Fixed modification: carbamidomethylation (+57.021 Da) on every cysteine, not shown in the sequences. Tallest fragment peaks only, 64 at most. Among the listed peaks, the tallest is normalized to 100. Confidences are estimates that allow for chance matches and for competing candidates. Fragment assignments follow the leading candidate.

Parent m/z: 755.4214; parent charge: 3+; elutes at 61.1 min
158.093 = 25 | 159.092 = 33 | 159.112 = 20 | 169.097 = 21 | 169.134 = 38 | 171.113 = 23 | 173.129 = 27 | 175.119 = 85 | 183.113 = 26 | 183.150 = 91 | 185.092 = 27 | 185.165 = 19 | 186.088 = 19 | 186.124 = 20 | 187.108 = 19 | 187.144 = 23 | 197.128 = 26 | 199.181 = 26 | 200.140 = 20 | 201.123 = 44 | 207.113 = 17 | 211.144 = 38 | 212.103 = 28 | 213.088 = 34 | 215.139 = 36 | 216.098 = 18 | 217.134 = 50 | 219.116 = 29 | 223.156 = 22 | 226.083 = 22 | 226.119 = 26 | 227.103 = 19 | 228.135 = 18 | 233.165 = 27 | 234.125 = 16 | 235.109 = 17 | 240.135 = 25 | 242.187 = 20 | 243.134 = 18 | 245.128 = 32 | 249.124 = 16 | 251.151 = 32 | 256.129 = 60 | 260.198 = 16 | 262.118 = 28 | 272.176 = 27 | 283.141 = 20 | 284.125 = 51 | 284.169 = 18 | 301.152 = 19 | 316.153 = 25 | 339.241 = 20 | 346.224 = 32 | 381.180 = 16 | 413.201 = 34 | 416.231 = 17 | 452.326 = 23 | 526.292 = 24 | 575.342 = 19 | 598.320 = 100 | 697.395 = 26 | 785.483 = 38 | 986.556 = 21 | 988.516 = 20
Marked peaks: [(260.198, "y2"), (187.144, "y3++"), (575.342, "y5"), (785.483, "y7"), (986.556, "y9"), (301.152, "b2"), (526.292, "b9++"), (242.187, "y2-H2O"), (283.141, "b2-H2O"), (284.125, "b2-NH3"), (381.180, "b3-NH3")]
Likeliest peptide: K(+43.01)EPIKLPDSVQNSPISDLLK [long shot] or (+43.01)-KEPIKLPDSVQNSPISDLLK [long shot]
The peaks do not settle the modification site.

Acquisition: The digestion used trypsin. The peptide ions were fragmented by HCD.